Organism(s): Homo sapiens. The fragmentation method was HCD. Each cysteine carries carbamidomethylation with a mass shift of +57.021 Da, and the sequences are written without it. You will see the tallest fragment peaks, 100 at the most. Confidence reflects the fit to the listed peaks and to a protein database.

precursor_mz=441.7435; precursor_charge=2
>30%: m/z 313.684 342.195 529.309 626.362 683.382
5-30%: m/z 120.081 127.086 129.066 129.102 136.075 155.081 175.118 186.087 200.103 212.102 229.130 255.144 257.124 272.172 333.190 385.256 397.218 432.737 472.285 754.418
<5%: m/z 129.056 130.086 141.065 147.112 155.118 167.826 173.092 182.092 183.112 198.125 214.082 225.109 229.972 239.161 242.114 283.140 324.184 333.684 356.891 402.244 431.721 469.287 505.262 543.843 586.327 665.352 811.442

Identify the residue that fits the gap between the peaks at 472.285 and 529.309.
A difference of 57.024 is observed; it matches glycine (G), residue mass 57.021.

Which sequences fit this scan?
AGAGPGSLPR (prob. 0.99)

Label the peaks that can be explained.
175.12 y1 +R, 272.17 y2 +P, 385.26 y3 +L, 472.29 y4 +S, 529.31 y5 +G, 626.36 y6 +P, 313.68 y6++, 683.38 y7 +G, 342.20 y7++, 754.42 y8 +A, 811.44 y9 +G, 129.07 b2 +AG, 200.10 b3 +A, 257.12 b4 +G, 255.14 y2-NH3, 333.19 y7-H2O++, 333.68 y7-NH3++, 397.22 y9-H2O++, 182.09 b3-H2O, 229.13 a4, 432.74 precursor-H2O++, 127.09 int GP-CO, 155.08 int GP, 186.09 int GAG, 212.10 int GPG, 242.11 int PGS, 283.14 int GAGP

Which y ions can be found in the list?
y1, y2, y3, y4, y5, y6, y7, y8 and y9.

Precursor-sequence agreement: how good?
The calculated value is m/z 441.7432, and the resulting error is +0.6 ppm.

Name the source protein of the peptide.
Nephrocystin-3 (NPHP3, Q7Z494), residues 53 to 62.

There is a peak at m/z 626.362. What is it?
The peak at m/z 626.362 is the ion y6, which here means the last 6 residues (PGSLPR), charge 1+.